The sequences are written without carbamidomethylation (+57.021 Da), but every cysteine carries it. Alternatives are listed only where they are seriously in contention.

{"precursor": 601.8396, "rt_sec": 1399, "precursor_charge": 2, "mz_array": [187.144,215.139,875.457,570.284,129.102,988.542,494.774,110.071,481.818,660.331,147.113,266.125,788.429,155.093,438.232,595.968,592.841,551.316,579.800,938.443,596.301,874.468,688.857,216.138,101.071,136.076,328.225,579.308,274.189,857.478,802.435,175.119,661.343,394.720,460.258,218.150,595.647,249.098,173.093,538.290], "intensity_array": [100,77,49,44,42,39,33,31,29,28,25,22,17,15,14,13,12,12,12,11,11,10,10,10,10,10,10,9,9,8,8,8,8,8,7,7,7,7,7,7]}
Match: TLLSKAENQAK [very strong, 99%]
PTMs: none | Mass error: -1.7 ppm | Protein: Sarcolemmal membrane-associated protein (SLMAP, Q14BN4) | Species: Homo sapiens | Observed mass: 1201.665 Da | Order not fixed by the main ion series: A6-N8
Peak identities: 147.113 (y1), 218.150 (y2), 660.331 (y6), 788.429 (y7), 394.720 (y7++), 875.457 (y8), 438.232 (y8++), 988.542 (y9), 494.774 (y9++), 551.316 (y10++), 215.139 (b2), 328.225 (b3), 857.478 (b8), 129.102 (y1-H2O), 187.144 (a2), 592.841 (prec-H2O++), 101.071 (imm(Q))

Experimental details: This sample is of Homo sapiens origin. Digestion protease: trypsin. Note that fragmentation was by HCD.